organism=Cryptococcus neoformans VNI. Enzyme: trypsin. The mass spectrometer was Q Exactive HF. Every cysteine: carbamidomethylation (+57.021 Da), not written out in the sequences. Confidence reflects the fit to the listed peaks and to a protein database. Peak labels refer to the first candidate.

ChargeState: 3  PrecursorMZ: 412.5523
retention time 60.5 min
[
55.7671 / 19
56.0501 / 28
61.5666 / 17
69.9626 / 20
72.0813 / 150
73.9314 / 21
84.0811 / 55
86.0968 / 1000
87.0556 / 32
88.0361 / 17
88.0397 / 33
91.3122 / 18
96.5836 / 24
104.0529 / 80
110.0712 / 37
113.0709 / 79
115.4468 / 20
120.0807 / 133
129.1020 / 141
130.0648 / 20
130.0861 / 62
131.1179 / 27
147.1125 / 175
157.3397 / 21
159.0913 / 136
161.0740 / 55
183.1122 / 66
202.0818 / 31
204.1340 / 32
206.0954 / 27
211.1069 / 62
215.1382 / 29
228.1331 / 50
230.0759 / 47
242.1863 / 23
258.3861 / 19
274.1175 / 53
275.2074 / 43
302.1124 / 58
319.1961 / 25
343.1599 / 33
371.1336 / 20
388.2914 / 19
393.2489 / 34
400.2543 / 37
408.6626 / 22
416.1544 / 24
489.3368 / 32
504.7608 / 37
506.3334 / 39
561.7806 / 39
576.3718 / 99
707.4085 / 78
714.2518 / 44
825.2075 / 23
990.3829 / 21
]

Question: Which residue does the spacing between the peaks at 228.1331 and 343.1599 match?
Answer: The gap is 115.0268, which matches aspartate (D), residue mass 115.0269.

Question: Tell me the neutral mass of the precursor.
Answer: A neutral mass of 1234.635 Da follows from (m/z − 1.00728) × 3.

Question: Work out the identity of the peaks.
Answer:
147.11	y1
275.21	y2
388.29	y3
489.34	y4
576.37	y5
707.41	y6
504.76	y8(2+)
561.78	y9(2+)
228.13	b2
343.16	b3
129.10	y1-H2O
130.09	y1-NH3
211.11	b2-NH3
202.08	internal ND-CO
215.14	internal TL
230.08	internal ND
242.19	internal LK
274.12	internal DW-CO
302.11	internal DW
416.15	internal NDW
84.08	Imm-K-NH3
86.10	Imm-L/I
87.06	Imm-N
88.04	Imm-D
104.05	Imm-M
159.09	Imm-W

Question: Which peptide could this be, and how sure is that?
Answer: LNDWMSTLKK [0.99]

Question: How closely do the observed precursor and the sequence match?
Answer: Against the calculated m/z of 412.5533, the error is -2.4 ppm.

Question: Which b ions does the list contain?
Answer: b2 and b3.

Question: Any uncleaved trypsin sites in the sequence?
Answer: 1 left uncut: after K9.